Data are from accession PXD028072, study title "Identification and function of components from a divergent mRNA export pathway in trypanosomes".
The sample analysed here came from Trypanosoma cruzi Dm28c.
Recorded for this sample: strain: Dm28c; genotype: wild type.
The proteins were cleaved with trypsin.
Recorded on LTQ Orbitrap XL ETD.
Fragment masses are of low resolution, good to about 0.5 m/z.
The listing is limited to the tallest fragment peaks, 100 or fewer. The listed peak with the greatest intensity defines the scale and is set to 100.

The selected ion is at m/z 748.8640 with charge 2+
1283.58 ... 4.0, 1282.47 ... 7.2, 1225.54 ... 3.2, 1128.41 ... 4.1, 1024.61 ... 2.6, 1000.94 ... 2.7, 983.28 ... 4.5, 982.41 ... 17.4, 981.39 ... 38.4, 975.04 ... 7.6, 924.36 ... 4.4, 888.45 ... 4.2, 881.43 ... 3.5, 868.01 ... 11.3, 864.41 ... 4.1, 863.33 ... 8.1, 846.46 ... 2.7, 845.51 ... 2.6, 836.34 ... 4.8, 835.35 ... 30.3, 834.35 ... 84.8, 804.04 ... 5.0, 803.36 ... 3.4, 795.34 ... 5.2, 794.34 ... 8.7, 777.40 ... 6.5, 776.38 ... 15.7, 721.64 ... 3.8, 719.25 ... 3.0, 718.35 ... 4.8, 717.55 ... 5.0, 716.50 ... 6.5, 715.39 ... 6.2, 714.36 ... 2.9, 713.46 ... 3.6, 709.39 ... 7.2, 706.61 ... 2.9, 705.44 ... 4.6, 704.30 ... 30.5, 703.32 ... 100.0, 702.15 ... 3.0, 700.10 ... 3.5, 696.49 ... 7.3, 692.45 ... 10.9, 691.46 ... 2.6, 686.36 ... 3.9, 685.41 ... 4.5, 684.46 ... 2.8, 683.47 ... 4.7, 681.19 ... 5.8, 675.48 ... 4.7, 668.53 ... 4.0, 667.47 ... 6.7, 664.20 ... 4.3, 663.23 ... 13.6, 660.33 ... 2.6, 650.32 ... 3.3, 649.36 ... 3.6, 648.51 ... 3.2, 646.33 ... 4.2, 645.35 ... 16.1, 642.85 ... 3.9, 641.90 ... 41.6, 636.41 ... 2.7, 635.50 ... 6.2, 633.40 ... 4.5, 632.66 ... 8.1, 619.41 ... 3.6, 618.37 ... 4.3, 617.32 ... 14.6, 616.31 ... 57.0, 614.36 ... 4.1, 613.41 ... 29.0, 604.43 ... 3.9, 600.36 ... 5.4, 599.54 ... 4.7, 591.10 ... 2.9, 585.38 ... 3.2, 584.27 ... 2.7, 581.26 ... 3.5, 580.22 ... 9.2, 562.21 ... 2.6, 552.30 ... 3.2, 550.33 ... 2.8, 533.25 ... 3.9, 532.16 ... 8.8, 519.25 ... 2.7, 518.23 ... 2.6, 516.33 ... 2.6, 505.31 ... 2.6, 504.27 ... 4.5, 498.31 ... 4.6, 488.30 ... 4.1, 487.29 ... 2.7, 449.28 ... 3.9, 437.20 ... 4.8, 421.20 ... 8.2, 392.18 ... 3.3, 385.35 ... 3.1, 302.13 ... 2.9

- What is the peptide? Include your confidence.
  LTGPFFMSPTNER
Estimated confidence: secure

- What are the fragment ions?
  a5 488.30, b5-H2O 498.31, b5 516.33, y4 519.25, y10++ 613.41, y5 616.31, y5 iso1 617.32, y11-H2O++ 632.66, y11++ 641.90, b6-H2O 645.35, b6-H2O iso1 646.33, b6 663.23, b6 iso1 664.20, y12++ 692.45, y6 703.32, y6 iso1 704.30, b7-H2O 776.38, b7-H2O iso1 777.40, b7 794.34, b7 iso1 795.34, y7 834.35, y7 iso1 835.35, b8-H2O 863.33, b8-H2O iso1 864.41, b8 881.43, y8 981.39, y8 iso1 982.41, y9 1128.41, y10 1225.54, y11 1282.47, y11 iso1 1283.58